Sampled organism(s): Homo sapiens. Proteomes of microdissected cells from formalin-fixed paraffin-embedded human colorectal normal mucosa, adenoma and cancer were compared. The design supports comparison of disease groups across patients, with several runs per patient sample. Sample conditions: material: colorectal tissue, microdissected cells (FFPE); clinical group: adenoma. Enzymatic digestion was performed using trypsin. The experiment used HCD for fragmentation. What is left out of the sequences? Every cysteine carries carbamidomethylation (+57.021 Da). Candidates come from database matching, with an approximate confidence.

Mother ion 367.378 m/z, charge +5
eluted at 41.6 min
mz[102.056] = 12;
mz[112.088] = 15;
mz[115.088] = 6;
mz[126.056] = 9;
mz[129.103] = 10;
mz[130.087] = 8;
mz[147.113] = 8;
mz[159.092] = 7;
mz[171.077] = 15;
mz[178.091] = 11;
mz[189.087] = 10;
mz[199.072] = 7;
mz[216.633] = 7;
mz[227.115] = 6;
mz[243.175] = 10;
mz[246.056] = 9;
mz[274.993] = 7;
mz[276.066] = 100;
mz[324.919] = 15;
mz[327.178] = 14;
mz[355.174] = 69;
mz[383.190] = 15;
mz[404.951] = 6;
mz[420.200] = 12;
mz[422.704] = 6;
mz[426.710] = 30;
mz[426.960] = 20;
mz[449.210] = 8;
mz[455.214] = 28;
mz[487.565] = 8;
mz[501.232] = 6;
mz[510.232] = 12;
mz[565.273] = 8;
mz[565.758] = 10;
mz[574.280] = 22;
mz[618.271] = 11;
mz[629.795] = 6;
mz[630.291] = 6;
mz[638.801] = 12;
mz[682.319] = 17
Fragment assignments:
355.174: b3-H2O
455.214: y10+++
574.280: y8++
682.319: y10++
383.190: y8+++
112.088: imm. R-NH3
638.801: y9++
102.056: a1
178.091: b3-H2O++
129.103: y1-H2O
189.087: a2
565.273: y8-H2O++
487.565: y11+++
147.113: y1
130.087: y1-NH3
216.633: y3++
199.072: b2-H2O
159.092: imm. W
630.291: y9-NH3++
629.795: y9-H2O++
422.704: y6-H2O++
Top hit: ESRPSEEREWDREK (highly likely)
Modified residues: none | Calculated mass: 1831.8449 Da | Protein match: Eukaryotic translation initiation factor 3 subunit A (EIF3A, Q14152) | Residues: 1194-1207 | Taxon: Homo sapiens | Precursor neutral mass: 1831.854 Da